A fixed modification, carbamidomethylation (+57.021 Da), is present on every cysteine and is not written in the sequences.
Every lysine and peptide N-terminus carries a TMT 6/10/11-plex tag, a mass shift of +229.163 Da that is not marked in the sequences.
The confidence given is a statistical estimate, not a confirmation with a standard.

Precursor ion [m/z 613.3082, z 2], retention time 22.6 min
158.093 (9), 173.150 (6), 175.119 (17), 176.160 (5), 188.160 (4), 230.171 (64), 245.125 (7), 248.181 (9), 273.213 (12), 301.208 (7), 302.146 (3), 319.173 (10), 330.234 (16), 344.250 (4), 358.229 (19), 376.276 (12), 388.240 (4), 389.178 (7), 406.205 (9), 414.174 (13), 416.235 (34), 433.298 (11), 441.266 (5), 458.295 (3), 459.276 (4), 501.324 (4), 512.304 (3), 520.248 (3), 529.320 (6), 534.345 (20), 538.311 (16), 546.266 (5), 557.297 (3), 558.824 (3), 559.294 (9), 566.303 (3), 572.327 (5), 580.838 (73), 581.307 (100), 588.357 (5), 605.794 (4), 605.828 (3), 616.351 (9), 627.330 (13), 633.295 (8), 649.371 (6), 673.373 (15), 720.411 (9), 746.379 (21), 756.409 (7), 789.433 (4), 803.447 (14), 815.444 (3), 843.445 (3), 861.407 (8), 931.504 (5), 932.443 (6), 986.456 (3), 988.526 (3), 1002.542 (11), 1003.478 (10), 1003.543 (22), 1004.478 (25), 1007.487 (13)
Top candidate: ADLSGM[+15.9949]SGSR
Match confidence: very strong
Mods: oxidation on M6; Formula: C45[13C]4H85N14[15N]O19S; Precursor mass error: +3.8 ppm; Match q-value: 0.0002; Neutral mass: 1224.602 Da
Labelled peaks: y1-NH3 158.093, y1 175.119, cleaved tag 230.171, y2-NH3 245.125, a1 273.213, b1 301.208, y3-NH3 302.146, y3 319.173, a2 388.240, y4-NH3 389.178, y4 406.205, b2 416.235, a3 501.324, b3 529.320, y6-CH4SO 546.266, precursor-CH4SO 2+ 581.307, a4 588.357, b4 616.351, y7-CH4SO 633.295, b5 673.373, y8-CH4SO 746.379, b6-CH4SO 756.409, b7-CH4SO 843.445, y9-CH4SO 861.407

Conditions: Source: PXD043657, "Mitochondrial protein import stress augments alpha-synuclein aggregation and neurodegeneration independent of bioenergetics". Sample from Mus musculus. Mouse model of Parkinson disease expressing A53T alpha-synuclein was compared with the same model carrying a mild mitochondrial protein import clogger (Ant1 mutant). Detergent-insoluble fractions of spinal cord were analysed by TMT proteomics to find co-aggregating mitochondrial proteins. Sample conditions: material: spinal cord, Triton X-100 insoluble fraction; extract: 0.5% Triton X-100 insoluble fraction. The peptides come from proteins digested with trypsin. Tandem mass spectra were obtained on Orbitrap Fusion Lumos.